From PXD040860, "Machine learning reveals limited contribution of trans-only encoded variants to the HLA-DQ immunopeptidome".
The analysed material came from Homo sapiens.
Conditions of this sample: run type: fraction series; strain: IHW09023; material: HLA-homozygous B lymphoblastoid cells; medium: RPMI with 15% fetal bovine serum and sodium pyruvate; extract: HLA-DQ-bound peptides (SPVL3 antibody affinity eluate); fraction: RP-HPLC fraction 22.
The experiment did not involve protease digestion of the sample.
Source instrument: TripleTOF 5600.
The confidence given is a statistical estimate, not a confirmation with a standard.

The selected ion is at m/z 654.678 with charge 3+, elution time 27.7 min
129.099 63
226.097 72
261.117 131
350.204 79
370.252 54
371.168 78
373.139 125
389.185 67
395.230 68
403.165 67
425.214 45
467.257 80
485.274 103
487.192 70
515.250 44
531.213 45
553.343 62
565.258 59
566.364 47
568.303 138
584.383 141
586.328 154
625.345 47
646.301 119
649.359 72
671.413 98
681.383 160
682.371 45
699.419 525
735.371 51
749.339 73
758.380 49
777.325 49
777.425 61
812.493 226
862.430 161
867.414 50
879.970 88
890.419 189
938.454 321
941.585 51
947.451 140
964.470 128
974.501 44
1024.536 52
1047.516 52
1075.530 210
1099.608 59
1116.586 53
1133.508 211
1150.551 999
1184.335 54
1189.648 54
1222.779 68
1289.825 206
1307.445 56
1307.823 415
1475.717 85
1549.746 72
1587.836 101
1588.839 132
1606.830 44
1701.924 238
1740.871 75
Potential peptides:
1) DLKQTIIPDYRNMIGQG (0.99)
PTMs: none | Calculated monoisotopic mass: 1961.0040 Da | Cleavages seen: 8 of 16 | Observed mass: 1961.012 Da | Residues the ladder does not order: D1-Q4, P8-D9, Y10-M13, Q16-G17
Peak labels:
1150.551	y10
699.419	b6
938.454	y8
1701.924	b14
812.493	b7
1133.508	y10-NH3
681.383	b6-H2O
586.328	b5
568.303	b5-H2O
1588.839	b13
261.117	y3
646.301	PDYRN internal
485.274	b4
1587.836	y14-H2O
671.413	a6
879.970	b15 2+
467.257	b4-H2O
350.204	b6 2+
1740.871	b15-H2O
565.258	YRNM internal
370.252	LKQ internal
1024.536	b9
758.380	y7-NH3
682.371	b6-NH3